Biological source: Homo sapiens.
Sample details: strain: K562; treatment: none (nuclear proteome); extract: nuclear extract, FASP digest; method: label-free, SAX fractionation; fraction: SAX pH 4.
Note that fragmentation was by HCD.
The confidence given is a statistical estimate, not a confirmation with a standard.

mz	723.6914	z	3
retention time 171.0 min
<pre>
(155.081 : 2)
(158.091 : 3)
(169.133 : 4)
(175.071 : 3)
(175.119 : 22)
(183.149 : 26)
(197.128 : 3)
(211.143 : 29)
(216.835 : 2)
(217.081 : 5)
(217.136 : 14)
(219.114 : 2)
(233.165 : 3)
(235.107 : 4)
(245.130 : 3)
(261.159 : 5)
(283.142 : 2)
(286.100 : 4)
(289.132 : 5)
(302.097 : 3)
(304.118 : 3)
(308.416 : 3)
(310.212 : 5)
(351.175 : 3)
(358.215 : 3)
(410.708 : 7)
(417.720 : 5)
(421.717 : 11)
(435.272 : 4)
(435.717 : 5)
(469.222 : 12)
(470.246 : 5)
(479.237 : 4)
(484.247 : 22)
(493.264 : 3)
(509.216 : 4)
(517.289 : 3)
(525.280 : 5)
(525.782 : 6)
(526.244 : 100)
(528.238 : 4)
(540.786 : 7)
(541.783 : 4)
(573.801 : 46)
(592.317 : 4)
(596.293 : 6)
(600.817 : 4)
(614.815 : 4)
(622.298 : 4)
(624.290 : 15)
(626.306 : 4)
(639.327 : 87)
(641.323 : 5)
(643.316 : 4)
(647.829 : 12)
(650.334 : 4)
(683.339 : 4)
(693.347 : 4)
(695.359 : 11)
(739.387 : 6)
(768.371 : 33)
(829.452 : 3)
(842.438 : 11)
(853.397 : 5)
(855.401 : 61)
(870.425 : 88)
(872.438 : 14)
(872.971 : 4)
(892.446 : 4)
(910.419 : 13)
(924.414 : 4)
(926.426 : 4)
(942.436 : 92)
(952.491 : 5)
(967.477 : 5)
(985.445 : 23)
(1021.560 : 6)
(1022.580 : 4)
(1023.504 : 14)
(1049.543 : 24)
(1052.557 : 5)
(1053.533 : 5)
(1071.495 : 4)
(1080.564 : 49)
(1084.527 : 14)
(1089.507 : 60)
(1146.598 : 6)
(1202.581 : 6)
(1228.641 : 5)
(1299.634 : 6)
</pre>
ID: MLQNHVFPLFSSELGYMR
Estimated confidence: high, 99%
Next best: none
PTMs: none | Monoisotopic mass: 2168.0547 Da | Protein: Importin-7 (IPO7, O95373) | Residues: 456-473 | Organism: Homo sapiens
Annotation:
- 158.09: y1-NH3
- 175.07: int SS
- 175.12: y1
- 183.15: int PL-CO
- 211.14: int PL
- 217.08: int SE
- 217.14: a2
- 233.17: int LF-CO
- 235.11: int FS
- 245.13: b2
- 261.16: int LF
- 289.13: y2-NH3
- 351.18: int NHV
- 358.22: int FPL
- 435.72: b7++
- 469.22: y3
- 479.24: int QNHV
- 484.25: b8++
- 509.22: y4-NH3
- 526.24: y4
- 540.79: b9++
- 596.29: a5
- 622.30: y5-NH3
- 624.29: b5
- 639.33: y5
- 641.32: y11-H2O++
- 768.37: y6
- 842.44: a7
- 853.40: b7-NH3
- 855.40: y7
- 870.43: b7
- 924.41: y8-H2O
- 942.44: y8
- 967.48: b8
- 1071.50: y9-H2O
- 1080.56: b9
- 1089.51: y9
- 1202.58: y10
- 1299.63: y11